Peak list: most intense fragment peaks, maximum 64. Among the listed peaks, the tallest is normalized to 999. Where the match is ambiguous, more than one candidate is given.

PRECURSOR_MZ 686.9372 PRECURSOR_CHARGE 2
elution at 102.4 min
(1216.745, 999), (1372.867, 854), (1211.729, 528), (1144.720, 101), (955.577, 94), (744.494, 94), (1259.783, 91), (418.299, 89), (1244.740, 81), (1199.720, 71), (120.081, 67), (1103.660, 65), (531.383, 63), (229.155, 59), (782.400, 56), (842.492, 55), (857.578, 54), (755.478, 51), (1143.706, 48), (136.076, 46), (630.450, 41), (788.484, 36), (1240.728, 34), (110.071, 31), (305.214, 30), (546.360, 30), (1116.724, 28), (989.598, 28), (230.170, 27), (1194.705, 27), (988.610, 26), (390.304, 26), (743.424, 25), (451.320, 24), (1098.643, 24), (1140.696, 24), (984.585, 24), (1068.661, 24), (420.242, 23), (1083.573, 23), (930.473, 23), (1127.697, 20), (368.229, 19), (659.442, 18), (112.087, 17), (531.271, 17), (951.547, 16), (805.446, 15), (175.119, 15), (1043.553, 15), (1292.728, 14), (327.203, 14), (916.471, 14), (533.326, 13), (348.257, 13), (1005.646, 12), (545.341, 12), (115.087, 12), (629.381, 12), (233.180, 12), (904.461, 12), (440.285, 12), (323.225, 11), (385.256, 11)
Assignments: {"immonium R-NH3": 112.087, "y2": 229.155, "whole tag": 305.214, "y3-NH3": 368.229, "y3": 385.256, "a1": 390.304, "b1": 418.299, "b2": 531.383, "y5": 629.381, "b3": 630.450, "y6": 743.424, "b4": 744.494, "y7": 842.492, "b5": 857.578, "y8": 955.577, "b6": 988.610, "a7": 1116.724, "b7-NH3": 1127.697, "b7": 1144.720, "p": 1372.867}
Ranked matches: {"(+304.21)-LIVNLMRPL": "99%"}
Formula: C57[13C]7H114N14[15N]2O14S
Calculated mass: 1371.8597 Da
Precursor mass error: +0.1 ppm
Cleavages seen: 7 of 8
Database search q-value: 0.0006
Peptide ends: one end was not made by the enzyme
Stretches of unproven order: P8-L9

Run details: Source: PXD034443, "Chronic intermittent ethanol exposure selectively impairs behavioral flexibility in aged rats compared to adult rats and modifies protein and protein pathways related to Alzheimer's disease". Species of origin: Rattus norvegicus. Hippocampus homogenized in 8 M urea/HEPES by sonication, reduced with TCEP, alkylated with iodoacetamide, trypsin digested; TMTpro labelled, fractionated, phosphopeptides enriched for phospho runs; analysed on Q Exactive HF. The sample: material: hippocampus; time: young adult (8 weeks old at start); tmt mix: ethanol gavage and water gavage rats; fraction: 7. Digestion: trypsin. Mass spectrometer: Q Exactive HF.